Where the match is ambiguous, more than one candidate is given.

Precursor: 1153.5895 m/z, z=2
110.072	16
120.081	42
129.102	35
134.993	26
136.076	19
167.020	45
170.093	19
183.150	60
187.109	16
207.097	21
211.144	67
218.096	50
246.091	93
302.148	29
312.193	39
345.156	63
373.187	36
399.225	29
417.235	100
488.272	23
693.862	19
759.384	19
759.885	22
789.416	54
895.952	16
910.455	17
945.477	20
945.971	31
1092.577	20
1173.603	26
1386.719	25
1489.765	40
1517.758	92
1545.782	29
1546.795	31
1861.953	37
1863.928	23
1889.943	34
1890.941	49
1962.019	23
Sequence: NMVPFPRLHFFMPGFAPLTS - highly likely, 90%
Formula: C111H160N26O24S2; Calculated monoisotopic mass: 2305.1540 Da; Precursor mass error: +4.5 ppm; Matched intensity: 79%; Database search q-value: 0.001
Peaks accounted for:
110.072	16 <Imm-H>
120.081	42 <Imm-F>
129.102	35 <?>
134.993	26 <?>
136.076	19 <?>
167.020	45 <?>
170.093	19 <?>
183.150	60 <internal PL-CO>
187.109	16 <?>
207.097	21 <y2>
211.144	67 <internal PL>
218.096	50 <a2>
246.091	93 <b2>
302.148	29 <internal PGF>
312.193	39 <internal PLT>
345.156	63 <b3>
373.187	36 <internal PGFA>
399.225	29 <y4-H2O>
417.235	100 <y4>
488.272	23 <y5>
693.862	19 <b11++>
759.384	19 <b12++>
759.885	22 <b12++ M+1>
789.416	54 <y8>
895.952	16 <?>
910.455	17 <?>
945.477	20 <b16++>
945.971	31 <b16++ M+1>
1092.577	20 <b9>
1173.603	26 <?>
1386.719	25 <b11>
1489.765	40 <a12>
1517.758	92 <b12>
1545.782	29 <?>
1546.795	31 <?>
1861.953	37 <a16>
1863.928	23 <?>
1889.943	34 <b16>
1890.941	49 <b16 M+1>
1962.019	23 <y17>

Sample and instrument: The study covers Escherichia coli and Homo sapiens. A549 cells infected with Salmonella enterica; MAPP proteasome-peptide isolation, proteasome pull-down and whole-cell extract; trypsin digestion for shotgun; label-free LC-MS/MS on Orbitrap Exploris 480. Sample details: strain: A549; material: cells. The peptides were analyzed without enzymatic digestion. Fragmentation by HCD; spectra measured on Orbitrap Exploris 480.